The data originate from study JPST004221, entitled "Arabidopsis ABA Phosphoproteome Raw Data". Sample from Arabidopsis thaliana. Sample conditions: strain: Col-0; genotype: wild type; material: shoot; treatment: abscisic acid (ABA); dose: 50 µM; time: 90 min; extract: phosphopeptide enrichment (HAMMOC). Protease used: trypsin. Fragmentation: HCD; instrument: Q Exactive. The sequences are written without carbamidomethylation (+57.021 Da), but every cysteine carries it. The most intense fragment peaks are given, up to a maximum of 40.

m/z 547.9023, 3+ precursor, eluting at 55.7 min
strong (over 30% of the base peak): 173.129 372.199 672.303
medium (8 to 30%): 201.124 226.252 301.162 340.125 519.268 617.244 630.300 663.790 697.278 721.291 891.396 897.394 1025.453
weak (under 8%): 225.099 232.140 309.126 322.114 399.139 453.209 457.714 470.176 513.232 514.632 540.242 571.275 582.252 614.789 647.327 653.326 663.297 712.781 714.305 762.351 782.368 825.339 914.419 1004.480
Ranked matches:
1) SLDSHIEDQFAS[Phospho]GR (almost certain, 99%)
Mods: phosphorylation on S12
Elemental formula: C65H101N20O28P
Calculated monoisotopic mass: 1640.6832 Da
Precursor error: +1.2 ppm
Share of listed intensity explained: 82%
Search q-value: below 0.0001
Measured neutral mass: 1640.685 Da
Identified fragments: 232.140 y2, 399.139 y3, 470.176 y4, 617.244 y5, 309.126 y5(2+), 721.291 y12(2+), 201.124 b2, 540.242 b5, 653.326 b6, 782.368 b7, 897.394 b8, 1025.453 b9, 513.232 b9(2+), 301.162 y3-H3PO4, 372.199 y4-H3PO4, 519.268 y5-H3PO4, 647.327 y6-H3PO4, 762.351 y7-H3PO4, 891.396 y8-H3PO4, 1004.480 y9-H3PO4, 571.275 y10-H3PO4(2+), 614.789 y11-H3PO4(2+), 672.303 y12-H3PO4(2+), 712.781 y12-NH3(2+), 173.129 a2, 225.099 internal SH, 322.114 internal DSH-H2O, 340.125 internal DSH, 453.209 internal LDSH